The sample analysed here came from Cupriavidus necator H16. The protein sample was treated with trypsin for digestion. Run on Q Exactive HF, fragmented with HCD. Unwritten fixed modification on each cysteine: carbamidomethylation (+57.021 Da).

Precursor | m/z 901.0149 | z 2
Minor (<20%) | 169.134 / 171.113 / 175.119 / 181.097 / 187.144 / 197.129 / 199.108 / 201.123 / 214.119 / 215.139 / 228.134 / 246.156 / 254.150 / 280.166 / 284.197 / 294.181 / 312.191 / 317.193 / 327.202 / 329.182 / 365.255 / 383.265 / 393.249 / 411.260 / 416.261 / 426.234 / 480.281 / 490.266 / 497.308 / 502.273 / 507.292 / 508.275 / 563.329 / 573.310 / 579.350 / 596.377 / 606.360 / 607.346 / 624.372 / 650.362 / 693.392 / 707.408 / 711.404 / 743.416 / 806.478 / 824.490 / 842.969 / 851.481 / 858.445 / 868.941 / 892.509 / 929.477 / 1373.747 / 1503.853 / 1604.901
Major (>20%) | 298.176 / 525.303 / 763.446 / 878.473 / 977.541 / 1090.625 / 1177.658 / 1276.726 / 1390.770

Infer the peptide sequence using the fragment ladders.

Neutral precursor mass: 1800.015 Da, from m/z 901.0149 at charge 2+.

y ladder, read from the C-terminal end, beginning with water plus a proton (19.018):
y1 175.119: +156.101 = R
y2 246.156: +71.037 = A
y3 317.193: +71.037 = A
y4 416.261: +99.068 = V
y5 563.329: +147.068 = F
y6 650.362: +87.033 = S
y7 763.446: +113.084 = L/I
y8 878.473: +115.027 = D
y9 977.541: +99.068 = V
y10 1090.625: +113.084 = L/I
y11 1177.658: +87.033 = S
y12 1276.726: +99.068 = V
y13 1390.770: +114.044 = N
y14 1503.853: +113.083 = L/I
y15 1604.901: +101.048 = T
Intact peptide (MH+) less the final y ion: 196.12 = a gap that could be P + V

The b series is read from the N-terminus and starts from a proton (1.007):
b2 197.129: +196.122 = a gap that could be P + V
b3 298.176: +101.047 = T
b4 411.260: +113.084 = L/I
b5 525.303: +114.043 = N
b6 624.372: +99.069 = V
b7 711.404: +87.032 = S
b8 824.490: +113.086 = L/I

These steps get as far as [196.122 Da]TLNVSLVDLSFVAAR, leaving the gaps open. L = Leu or Ile.

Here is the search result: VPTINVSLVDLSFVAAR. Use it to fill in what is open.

196.122 Da is VP, whose residues add up to 196.121.
Total: 1800.015 Da calculated, 1800.015 Da from the precursor.

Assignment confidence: 0.99
Marked peaks: 175.119 = y1, 246.156 = y2, 317.193 = y3, 416.261 = y4, 563.329 = y5, 650.362 = y6, 763.446 = y7, 878.473 = y8, 977.541 = y9, 1090.625 = y10, 1177.658 = y11, 1276.726 = y12, 1390.770 = y13, 1503.853 = y14, 1604.901 = y15, 851.481 = y16 2+, 197.129 = b2, 298.176 = b3, 411.260 = b4, 525.303 = b5, 624.372 = b6, 711.404 = b7, 824.490 = b8, 1373.747 = y13-NH3, 842.969 = y16-NH3 2+, 280.166 = b3-H2O, 393.249 = b4-H2O, 507.292 = b5-H2O, 508.275 = b5-NH3, 606.360 = b6-H2O, 607.346 = b6-NH3, 693.392 = b7-H2O, 806.478 = b8-H2O, 169.134 = a2, 383.265 = a4, 497.308 = a5, 596.377 = a6, 892.509 = precursor-NH3 2+, 171.113 = int VA, 181.097 = int PT-H2O, 187.144 = int TI-CO, 199.108 = int PT, 201.123 = int SL, 214.119 = int NV, 215.139 = int TI, 228.134 = int IN, 294.181 = int PTI-H2O, 312.191 = int PTI, 327.202 = int INV, 329.182 = int TIN, 426.234 = int PTIN